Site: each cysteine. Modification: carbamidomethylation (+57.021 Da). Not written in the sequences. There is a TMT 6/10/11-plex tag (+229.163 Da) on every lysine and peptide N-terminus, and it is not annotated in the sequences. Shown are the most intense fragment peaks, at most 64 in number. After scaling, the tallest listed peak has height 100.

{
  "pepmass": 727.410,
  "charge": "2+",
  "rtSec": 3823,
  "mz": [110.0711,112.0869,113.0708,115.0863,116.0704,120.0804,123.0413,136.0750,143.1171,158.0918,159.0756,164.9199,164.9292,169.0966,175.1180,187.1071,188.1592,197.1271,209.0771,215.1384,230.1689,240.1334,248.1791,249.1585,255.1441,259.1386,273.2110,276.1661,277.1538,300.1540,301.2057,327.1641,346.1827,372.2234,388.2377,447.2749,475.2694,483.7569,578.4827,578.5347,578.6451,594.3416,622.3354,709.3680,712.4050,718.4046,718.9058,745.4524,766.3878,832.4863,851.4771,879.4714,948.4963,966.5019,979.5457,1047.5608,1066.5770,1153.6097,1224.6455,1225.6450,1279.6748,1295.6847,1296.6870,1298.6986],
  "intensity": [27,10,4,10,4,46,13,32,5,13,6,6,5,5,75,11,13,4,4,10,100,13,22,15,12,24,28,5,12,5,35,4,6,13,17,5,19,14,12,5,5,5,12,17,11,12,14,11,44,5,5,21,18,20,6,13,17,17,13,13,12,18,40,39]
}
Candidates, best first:
1. ASSFSGISVLTR (confidence 0.99)
Elemental formula: C61[13C]4H109N16[15N]O20
Theoretical neutral mass: 1452.8139 Da
Explained intensity: 62%
Backbone bonds with an ion: 10 of 11
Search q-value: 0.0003
Precursor neutral mass: 1452.805 Da
What each peak is:
mz,ion
112.0869,immonium R-NH3
120.0804,immonium F
158.0918,y1-NH3
169.0966,int. SV-H2O
175.1180,y1
187.1071,int. SV
197.1271,int. LT-H2O
215.1384,int. LT
230.1689,tag ion
259.1386,y2-NH3
273.2110,a1
276.1661,y2
301.2057,b1
372.2234,y3-NH3
388.2377,b2
447.2749,a3
475.2694,b3
594.3416,a4
622.3354,b4
709.3680,b5
718.4046,p-H2O++
718.9058,p-H2O++ 13C
745.4524,y7
766.3878,b6
832.4863,y8
851.4771,a7
879.4714,b7
948.4963,b8-H2O
966.5019,b8
979.5457,y9
1047.5608,b9-H2O
1066.5770,y10
1153.6097,y11

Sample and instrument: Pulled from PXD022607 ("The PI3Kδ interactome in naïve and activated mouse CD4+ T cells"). Organism(s): Mus musculus. Sample details: material: CD4+ T cell blasts; extract: streptavidin affinity purification; mixed: p110δ-AviTag vs control pull-down, unstimulated vs TCR-stimulated. The digesting enzyme was trypsin. Instrument: Q Exactive Plus, HCD.